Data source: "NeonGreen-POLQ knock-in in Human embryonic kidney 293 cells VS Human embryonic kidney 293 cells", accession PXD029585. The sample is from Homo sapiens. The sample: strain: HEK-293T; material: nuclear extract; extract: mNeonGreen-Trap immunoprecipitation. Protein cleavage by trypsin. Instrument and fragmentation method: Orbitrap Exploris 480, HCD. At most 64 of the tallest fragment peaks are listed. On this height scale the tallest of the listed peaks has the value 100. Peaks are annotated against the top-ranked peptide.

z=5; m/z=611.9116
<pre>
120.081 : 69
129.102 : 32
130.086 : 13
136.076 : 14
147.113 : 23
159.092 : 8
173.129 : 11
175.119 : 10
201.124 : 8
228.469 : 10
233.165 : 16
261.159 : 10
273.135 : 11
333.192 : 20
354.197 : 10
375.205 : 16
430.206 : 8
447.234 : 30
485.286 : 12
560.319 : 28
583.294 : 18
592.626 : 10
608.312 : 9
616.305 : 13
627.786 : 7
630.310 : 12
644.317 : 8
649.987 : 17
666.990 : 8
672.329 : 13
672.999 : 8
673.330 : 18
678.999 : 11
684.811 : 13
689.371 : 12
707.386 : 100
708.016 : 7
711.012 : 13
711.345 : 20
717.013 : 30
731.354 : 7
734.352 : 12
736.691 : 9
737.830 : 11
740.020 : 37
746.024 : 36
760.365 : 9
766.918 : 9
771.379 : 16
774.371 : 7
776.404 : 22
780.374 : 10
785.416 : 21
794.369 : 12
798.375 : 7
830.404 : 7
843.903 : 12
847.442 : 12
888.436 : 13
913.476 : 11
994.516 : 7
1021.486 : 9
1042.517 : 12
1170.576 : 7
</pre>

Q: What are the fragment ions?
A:
120.081 Imm-F
129.102 y1-H2O+
130.086 y1-NH3+
147.113 y1+
159.092 Imm-W
173.129 SI-CO internal
201.124 SI internal
233.165 IF-CO internal
261.159 IF internal
333.192 y2+
354.197 y5++
375.205 FIN internal
430.206 y3-NH3+
447.234 y3+
560.319 y4+
592.626 b15+++
608.312 prec-H2O^5
616.305 b16+++
649.987 b17+++
672.329 b6+
678.999 b18+++
707.386 y5+
717.013 b19+++
746.024 b20+++
771.379 b13++
785.416 b7+
888.436 b15++
913.476 b8+
1042.517 b9+
1170.576 b10+

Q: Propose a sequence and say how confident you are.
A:
- LRESEGLQEQKENPHATSNSIFINWK (very strong, 99%)

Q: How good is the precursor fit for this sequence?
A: From the calculated m/z, 611.9105, an error of +1.9 ppm follows.